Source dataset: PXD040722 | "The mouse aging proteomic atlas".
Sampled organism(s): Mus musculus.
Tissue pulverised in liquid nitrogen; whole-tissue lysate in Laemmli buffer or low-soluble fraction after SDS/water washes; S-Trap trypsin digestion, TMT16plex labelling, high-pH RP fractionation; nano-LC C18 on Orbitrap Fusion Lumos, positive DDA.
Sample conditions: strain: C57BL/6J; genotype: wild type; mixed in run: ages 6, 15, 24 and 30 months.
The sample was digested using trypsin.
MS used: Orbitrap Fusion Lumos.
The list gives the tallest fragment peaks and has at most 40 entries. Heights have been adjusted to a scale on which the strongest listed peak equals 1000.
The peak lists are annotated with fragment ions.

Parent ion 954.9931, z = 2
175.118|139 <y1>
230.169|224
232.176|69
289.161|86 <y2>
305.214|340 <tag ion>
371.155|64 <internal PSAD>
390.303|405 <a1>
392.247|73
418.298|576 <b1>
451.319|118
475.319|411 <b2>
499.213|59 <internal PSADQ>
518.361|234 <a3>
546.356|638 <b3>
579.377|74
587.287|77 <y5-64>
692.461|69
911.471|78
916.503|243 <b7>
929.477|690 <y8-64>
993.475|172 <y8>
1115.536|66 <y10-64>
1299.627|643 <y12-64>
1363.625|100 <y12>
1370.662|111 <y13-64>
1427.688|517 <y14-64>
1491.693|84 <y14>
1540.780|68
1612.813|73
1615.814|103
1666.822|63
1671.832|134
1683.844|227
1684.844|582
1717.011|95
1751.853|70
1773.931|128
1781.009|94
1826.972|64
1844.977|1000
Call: (tmtpro)-IGAPSADQTLTNM(ox)NR
Confidence: 0.90
PTMs: a TMTpro tag on the N-terminus and oxidation on M13
Elemental formula: C72[13C]7H134N22[15N]2O28S
Calculated monoisotopic mass: 1907.9696 Da
Precursor mass error: +1.1 ppm
Matched intensity: 62%
From protein: E3 ubiquitin-protein ligase UHRF2 (Uhrf2, Q7TMI3)
Residues: 522-536
Protein's organism: Mus musculus
Measured neutral mass: 1907.972 Da
Order not shown by the fragments: P4-D7, Q8-M13